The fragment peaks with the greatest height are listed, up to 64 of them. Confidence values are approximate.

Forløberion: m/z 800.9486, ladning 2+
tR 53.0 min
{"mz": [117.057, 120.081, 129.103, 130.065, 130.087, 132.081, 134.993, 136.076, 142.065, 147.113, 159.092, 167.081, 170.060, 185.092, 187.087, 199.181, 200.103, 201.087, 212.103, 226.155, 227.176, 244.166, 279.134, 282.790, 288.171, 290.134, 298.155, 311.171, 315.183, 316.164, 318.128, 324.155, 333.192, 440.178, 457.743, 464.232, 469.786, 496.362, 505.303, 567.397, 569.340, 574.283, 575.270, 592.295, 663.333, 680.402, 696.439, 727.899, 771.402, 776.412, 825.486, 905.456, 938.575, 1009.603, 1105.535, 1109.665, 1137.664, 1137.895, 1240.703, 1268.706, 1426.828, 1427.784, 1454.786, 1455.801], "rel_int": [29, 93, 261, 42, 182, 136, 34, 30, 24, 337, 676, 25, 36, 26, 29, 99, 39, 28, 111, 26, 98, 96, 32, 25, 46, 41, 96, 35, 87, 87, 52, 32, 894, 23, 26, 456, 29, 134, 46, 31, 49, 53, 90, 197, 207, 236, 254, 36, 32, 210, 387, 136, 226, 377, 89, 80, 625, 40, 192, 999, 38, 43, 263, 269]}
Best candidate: LIIRAEELAQMWK - secure
Modified residues: none
Formula: C73H121N19O19S
Calculated mass: 1599.8807 Da
Bonds covered: 10 of 12
Observed mass: 1599.883 Da
Order not fixed by the main ion series: I3-R4
Fragment assignments: y1 +K 147.11, y2 +W 333.19, y3 +M 464.23, y4 +Q 592.30, y5 +A 663.33, y6 +L 776.41, y7 +E 905.46, y9 +AE 1105.54, b2 +LI 227.18, b4 +IR 496.36, b5 +A 567.40, b6 +E 696.44, b7 +E 825.49, b8 +L 938.58, b8^2 469.79, b9 +A 1009.60, b9^2 505.30, b10 +Q 1137.66, b10^2 569.34, b11 +M 1268.71, b12 +W 1454.79, b12^2 727.90, y1-18 129.10, y1-17 130.09, y2-18 315.18, y2-17 316.16, y4-18 574.28, y4-17 575.27, a2 199.18, a10 1109.67, a11 1240.70, int. AQ 200.10, int. AE 201.09, int. MW-28 290.13, int. MW 318.13, imm(W) 159.09, b12 isotope 1455.80

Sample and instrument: Derived from Homo sapiens. The digest was prepared with trypsin. Method used for fragmentation: HCD.